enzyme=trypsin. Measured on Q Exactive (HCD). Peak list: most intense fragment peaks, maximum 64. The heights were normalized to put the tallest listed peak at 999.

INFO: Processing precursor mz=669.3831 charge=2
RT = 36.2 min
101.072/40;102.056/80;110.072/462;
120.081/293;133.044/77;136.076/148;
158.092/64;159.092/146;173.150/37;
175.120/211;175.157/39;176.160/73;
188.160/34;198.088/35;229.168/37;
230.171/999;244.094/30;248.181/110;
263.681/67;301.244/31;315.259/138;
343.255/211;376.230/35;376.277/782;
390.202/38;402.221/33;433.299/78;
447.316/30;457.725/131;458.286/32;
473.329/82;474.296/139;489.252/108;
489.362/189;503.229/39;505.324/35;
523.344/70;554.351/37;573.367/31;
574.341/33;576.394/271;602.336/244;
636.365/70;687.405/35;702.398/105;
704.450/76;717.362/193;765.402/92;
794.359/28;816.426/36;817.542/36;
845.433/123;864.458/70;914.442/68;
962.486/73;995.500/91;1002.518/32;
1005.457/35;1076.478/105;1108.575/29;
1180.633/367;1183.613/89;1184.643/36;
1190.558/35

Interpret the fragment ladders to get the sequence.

With a charge of 2+, the precursor at m/z 669.3831 amounts to 1336.752 Da as a neutral molecule.

Here is the y series, read from the C-terminus and starting from water plus a proton (19.018):
y1 376.277: +357.259 = K(+229.16)
y2 505.324: +129.047 = E
y3 636.365: +131.041 = M
y4 765.402: +129.037 = E
y5 864.458: +99.056 = V
y6 995.500: +131.042 = M
Subtracting the last y ion from MH+: 342.26 = L/I with the terminal +229.16

b series, read from the N-terminus, starting from a proton (1.007):
b1 343.255: +342.248 = L/I with the terminal +229.16
b2 474.296: +131.041 = M
b3 573.367: +99.071 = V
b4 702.398: +129.031 = E
b6 962.486: +260.088 = a gap that fits E + M (order open)
How far from the last b ion to MH+ minus water? 357.26 = K(+229.16)

The peptide in the match is (tmt)-LMVEMEK(tmt), at 1336.750 Da by calculation. The mass differences alone cannot distinguish L from I.

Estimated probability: 0.99
Interpreted peaks: 102.056 -> imm. E, 230.171 -> cleaved tag, 315.259 -> a1, 343.255 -> b1, 376.277 -> y1, 474.296 -> b2, 489.252 -> y6-18^2, 505.324 -> y2, 573.367 -> b3, 636.365 -> y3, 702.398 -> b4, 765.402 -> y4, 864.458 -> y5, 962.486 -> b6, 995.500 -> y6